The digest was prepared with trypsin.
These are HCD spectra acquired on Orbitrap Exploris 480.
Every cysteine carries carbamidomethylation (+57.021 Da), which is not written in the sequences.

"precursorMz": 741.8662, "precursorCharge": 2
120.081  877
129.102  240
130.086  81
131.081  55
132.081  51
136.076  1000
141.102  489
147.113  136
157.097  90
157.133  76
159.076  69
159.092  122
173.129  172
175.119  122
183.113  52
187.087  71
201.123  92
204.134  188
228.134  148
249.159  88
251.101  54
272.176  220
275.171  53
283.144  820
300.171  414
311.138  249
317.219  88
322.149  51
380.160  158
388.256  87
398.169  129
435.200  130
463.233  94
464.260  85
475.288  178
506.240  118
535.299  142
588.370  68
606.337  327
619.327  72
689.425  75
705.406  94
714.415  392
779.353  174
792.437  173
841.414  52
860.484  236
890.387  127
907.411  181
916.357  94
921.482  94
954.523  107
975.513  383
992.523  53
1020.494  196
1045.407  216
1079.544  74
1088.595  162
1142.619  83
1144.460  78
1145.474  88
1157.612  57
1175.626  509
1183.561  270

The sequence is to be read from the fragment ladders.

The precursor m/z of 741.8662 at charge 2+ translates to a neutral mass of 1481.718 Da.

Series: y; read from: C-terminus; start: water plus a proton (19.018):
y1 147.113: +128.095 = K
y(n) 275.171: +128.058 = tentatively Q, or A + G, order unknown
y(n) 435.200: +160.029 = C(+57.02)
y(n) 506.240: +71.040 = A
y(n) 619.327: +113.087 = L/I
y(n) 779.353: +160.026 = C(+57.02)
y(n) 907.411: +128.058 = Q
y(n) 1020.494: +113.083 = L/I
y(n) 1183.561: +163.067 = Y
Subtracting the last y ion from MH+: 299.16 = tentatively L/I + W, order unknown

b-ion ladder, read starting at the N-terminus, from a single proton (1.007):
b2 300.171: +299.164 = tentatively L/I + W, order unknown
b3 463.233: +163.062 = Y

That gives {299.164}YLQCLAC{128.058}K; these steps do not settle the rest. Mass does not tell L from I, so L stands for either.

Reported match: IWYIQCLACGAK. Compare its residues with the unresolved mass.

299.164 Da is IW, whose residues add up to 299.163.
128.058 Da is GA, whose residues add up to 128.059.
Its calculated mass is 1481.716 Da, and the precursor gives 1481.718.

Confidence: confident
Peaks accounted for:
m/z 147.113: y1
m/z 275.171: y3
m/z 435.200: y4
m/z 506.240: y5
m/z 619.327: y6
m/z 779.353: y7
m/z 907.411: y8
m/z 1020.494: y9
m/z 1183.561: y10
m/z 300.171: b2
m/z 463.233: b3
m/z 129.102: y1-H2O
m/z 130.086: y1-NH3
m/z 201.123: y2-NH3
m/z 890.387: y8-NH3
m/z 272.176: a2
m/z 136.076: Imm-Y
m/z 159.092: Imm-W